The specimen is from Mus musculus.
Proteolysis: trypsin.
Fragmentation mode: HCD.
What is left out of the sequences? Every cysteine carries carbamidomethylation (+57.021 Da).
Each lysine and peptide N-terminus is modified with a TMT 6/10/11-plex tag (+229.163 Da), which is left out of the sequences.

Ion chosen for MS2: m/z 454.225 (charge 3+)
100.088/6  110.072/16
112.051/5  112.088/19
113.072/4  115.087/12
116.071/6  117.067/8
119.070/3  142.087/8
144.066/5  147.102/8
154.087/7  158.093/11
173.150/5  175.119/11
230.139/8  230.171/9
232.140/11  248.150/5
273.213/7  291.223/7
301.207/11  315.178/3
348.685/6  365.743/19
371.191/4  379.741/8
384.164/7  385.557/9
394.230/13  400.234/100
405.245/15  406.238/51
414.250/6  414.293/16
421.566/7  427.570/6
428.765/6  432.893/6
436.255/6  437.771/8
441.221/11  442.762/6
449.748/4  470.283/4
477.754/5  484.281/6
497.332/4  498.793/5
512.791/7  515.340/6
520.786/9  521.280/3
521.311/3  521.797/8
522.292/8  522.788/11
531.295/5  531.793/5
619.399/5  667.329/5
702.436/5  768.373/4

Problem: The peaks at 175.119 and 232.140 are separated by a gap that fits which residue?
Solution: The difference is 57.021, which corresponds to glycine (G), residue mass 57.021.

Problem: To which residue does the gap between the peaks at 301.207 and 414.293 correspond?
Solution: It works out to 113.086, which fits leucine or isoleucine (L/I) (residue mass 113.084).

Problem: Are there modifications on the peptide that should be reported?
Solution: Yes; phosphorylation on S7 and oxidation on M8.

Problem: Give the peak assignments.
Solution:
112.088	imm R-NH3
158.093	y1-NH3
175.119	y1
230.171	whole tag
232.140	y2
273.213	a1
301.207	b1
315.178	y3-CH4SO
379.741	b5(2+)
414.293	b2
421.566	parent-H3PO4(3+)
432.893	parent-CH4SO(3+)
442.762	b7-H3PO4(2+)
497.332	b3-H2O
515.340	b3

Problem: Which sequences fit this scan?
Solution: ALTSRGS[+79.9663]M[+15.9949]GR [85%] / ALTS[+79.9663]RGSM[+15.9949]GR [10%]
The fragments leave the site open.